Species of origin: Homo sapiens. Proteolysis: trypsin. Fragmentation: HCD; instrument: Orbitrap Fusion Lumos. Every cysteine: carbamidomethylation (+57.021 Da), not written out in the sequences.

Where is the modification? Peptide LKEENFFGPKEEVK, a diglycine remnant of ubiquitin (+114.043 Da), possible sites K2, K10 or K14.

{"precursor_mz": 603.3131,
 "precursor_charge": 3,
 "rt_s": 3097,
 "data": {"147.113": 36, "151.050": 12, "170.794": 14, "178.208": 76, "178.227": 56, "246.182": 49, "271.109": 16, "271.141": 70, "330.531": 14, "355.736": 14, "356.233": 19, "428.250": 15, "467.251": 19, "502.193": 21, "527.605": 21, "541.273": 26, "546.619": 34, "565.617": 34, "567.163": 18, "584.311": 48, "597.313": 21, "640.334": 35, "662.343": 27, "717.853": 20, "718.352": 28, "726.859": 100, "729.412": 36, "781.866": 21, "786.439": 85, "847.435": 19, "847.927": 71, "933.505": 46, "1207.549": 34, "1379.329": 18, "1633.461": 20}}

y12 2+ at 726.859, y7 at 786.439 and y8 at 933.505: consistent with K2, not with K10. There is a fit between y2 at 246.182, y12 2+ at 726.859 and y7 at 786.439 and K2, and none between y2 at 246.182, y12 2+ at 726.859 and y7 at 786.439 and K14. K2 carries the modification: LK[+114.0429]EENFFGPKEEVK.

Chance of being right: 99%
Assignments:
147.113  y1
246.182  y2
729.412  y6
786.439  y7
933.505  y8
467.251  y8 2+
662.343  y11 2+
726.859  y12 2+
847.927  y13 2+
565.617  y13 3+
356.233  b2
781.866  b12 2+
717.853  y12-H2O 2+
718.352  y12-NH3 2+
597.313  precursor-H2O 3+